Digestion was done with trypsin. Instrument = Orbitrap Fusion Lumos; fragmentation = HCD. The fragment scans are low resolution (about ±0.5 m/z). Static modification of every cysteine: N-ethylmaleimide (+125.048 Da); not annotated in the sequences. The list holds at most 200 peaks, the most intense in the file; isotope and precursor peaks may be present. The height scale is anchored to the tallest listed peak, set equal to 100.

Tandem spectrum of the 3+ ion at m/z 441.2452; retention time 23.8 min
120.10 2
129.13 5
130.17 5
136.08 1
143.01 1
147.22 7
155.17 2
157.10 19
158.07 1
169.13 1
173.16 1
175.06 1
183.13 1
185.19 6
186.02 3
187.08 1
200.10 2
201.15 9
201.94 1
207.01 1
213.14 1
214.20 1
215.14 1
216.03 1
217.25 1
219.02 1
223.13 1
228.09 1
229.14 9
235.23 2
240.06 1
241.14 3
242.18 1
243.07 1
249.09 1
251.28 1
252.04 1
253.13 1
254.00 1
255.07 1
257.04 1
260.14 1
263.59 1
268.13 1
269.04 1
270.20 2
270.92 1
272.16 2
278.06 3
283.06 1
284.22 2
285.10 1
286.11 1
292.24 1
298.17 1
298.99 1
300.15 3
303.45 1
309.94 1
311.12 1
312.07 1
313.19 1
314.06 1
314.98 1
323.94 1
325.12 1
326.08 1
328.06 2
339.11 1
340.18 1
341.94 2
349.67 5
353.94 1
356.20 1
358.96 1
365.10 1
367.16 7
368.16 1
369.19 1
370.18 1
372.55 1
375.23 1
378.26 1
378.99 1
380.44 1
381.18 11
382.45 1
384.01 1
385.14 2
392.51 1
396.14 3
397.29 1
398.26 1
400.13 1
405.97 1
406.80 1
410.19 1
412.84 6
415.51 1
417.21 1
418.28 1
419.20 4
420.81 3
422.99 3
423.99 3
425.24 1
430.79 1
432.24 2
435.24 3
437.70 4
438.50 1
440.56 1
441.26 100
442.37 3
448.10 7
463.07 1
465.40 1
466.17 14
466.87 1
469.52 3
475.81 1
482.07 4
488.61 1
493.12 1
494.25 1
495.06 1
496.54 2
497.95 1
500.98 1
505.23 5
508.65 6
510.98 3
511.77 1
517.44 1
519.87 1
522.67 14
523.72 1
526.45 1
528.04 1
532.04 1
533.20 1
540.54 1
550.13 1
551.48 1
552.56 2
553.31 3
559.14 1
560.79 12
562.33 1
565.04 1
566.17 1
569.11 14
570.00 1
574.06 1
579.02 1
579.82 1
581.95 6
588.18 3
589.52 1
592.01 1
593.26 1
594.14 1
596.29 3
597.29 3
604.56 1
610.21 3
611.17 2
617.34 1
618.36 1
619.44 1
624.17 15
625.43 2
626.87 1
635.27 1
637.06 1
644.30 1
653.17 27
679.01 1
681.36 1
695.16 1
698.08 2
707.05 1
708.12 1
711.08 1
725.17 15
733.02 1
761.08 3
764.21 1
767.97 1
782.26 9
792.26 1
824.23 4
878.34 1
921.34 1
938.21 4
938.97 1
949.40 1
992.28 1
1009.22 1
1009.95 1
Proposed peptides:
1. AIGAANVDVNHIK 99%
Modified residues: none
Formula: C57H96N18O18
Monoisotopic mass: 1320.7150 Da
Precursor error: -0.9 ppm
Share of listed intensity explained: 22%
Bonds covered: 8 of 12
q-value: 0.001
Precursor neutral mass: 1320.714 Da
What each peak is: [(129.13, "y1-H2O"), (147.22, "y1"), (157.10, "a2"), (185.19, "b2"), (260.14, "y2"), (412.84, "y7(2+)"), (435.24, "prec-H2O(3+)"), (469.52, "y8(2+)"), (505.23, "y9(2+)"), (522.67, "b11-H2O(2+)"), (560.79, "y11-NH3(2+) or y11-H2O(2+)"), (569.11, "y11(2+)"), (588.18, "b12(2+)"), (610.21, "y5"), (725.17, "y6"), (824.23, "y7")]